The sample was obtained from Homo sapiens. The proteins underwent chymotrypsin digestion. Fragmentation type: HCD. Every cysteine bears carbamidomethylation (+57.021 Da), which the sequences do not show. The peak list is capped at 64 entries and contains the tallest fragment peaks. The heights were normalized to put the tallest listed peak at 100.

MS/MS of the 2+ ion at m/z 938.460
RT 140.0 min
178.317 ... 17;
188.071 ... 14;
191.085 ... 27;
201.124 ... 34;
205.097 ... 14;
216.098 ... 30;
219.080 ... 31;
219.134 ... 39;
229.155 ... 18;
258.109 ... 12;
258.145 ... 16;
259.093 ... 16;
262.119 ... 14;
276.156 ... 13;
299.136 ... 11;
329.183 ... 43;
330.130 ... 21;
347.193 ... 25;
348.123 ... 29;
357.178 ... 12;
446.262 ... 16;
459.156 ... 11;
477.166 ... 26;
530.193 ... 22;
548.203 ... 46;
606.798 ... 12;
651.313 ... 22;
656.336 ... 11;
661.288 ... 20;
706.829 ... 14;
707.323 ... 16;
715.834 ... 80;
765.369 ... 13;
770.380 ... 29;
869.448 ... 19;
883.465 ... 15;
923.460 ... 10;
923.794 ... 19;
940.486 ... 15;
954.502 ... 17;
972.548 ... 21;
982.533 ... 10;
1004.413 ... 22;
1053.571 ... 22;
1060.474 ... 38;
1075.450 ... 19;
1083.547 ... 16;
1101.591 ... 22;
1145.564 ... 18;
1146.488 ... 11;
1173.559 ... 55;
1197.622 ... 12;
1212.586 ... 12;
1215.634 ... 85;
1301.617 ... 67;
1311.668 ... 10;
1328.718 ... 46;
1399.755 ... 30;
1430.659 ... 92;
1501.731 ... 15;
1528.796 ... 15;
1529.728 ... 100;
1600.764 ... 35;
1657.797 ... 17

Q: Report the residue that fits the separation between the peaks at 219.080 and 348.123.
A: gap=129.043; residue=glutamate (E); residue mass=129.043

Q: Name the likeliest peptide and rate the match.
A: SMEEAINERIQEVAGSL - near certain

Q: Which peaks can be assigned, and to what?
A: 1529.728 -> b13; 1430.659 -> b12; 1215.634 -> y11; 715.834 -> b12^2; 1301.617 -> b11; 1173.559 -> b10; 548.203 -> b5; 1328.718 -> y12; 329.183 -> y4-18; 219.134 -> y2; 1060.474 -> b9; 1600.764 -> b14; 201.124 -> y2-18; 219.080 -> b2; 216.098 -> int. AGS; 1399.755 -> y13; 348.123 -> b3; 191.085 -> a2; 477.166 -> b4; 347.193 -> y4; 530.193 -> b5-18; 651.313 -> b11^2; 1101.591 -> y10; 972.548 -> y9; 330.130 -> int. EEA; 661.288 -> b6; 1145.564 -> a10; 1657.797 -> b15; 707.323 -> b12-17^2; 446.262 -> y5; 259.093 -> int. EE; 258.145 -> y3-18; 1501.731 -> a13; 1528.796 -> y14; 706.829 -> b12-18^2; 276.156 -> y3; 765.369 -> b13^2; 357.178 -> int. INE; 258.109 -> int. QE; 1197.622 -> y11-18; 459.156 -> b4-18

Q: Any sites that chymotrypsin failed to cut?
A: Missed cleavages: none.